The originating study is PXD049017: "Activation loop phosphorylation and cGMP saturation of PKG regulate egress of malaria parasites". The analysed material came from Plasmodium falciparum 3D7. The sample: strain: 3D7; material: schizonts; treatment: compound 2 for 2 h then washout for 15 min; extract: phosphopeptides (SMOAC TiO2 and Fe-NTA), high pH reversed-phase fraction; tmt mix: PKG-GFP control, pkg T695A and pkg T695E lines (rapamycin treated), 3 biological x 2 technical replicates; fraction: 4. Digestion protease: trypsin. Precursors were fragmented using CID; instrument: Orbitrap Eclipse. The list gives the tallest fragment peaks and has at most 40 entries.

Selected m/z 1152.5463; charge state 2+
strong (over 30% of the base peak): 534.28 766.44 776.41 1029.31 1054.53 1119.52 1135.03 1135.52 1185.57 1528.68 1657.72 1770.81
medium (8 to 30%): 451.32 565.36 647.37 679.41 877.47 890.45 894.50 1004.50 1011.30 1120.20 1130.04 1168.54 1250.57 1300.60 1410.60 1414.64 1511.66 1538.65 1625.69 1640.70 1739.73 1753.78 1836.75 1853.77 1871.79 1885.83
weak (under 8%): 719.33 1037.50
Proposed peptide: (tmtpro)-NDIENNDMC(cam)QSNNK(tmtpro), near certain
Molecular formula: C79[13C]14H152N24[15N]4O35S2 | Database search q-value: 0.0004 | Protein match: Uncharacterized protein (PF3D7_0706500, C0H4L6) | Species: Plasmodium falciparum
Fragment ions:
451.32: y1
534.28: b2
565.36: y2
647.37: b3
679.41: y3
766.44: y4
776.41: b4
877.47: y5-NH3
890.45: b5
894.50: y5
1004.50: b6
1037.50: y6-NH3
1054.53: y6
1119.52: b7
1168.54: y7-NH3
1185.57: y7
1250.57: b8
1300.60: y8
1410.60: b9
1414.64: y9
1511.66: y10-NH3
1528.68: y10
1538.65: b10
1625.69: b11
1640.70: y11-NH3
1657.72: y11
1739.73: b12
1753.78: y12-NH3
1770.81: y12
1836.75: b13-NH3
1853.77: b13
1885.83: y13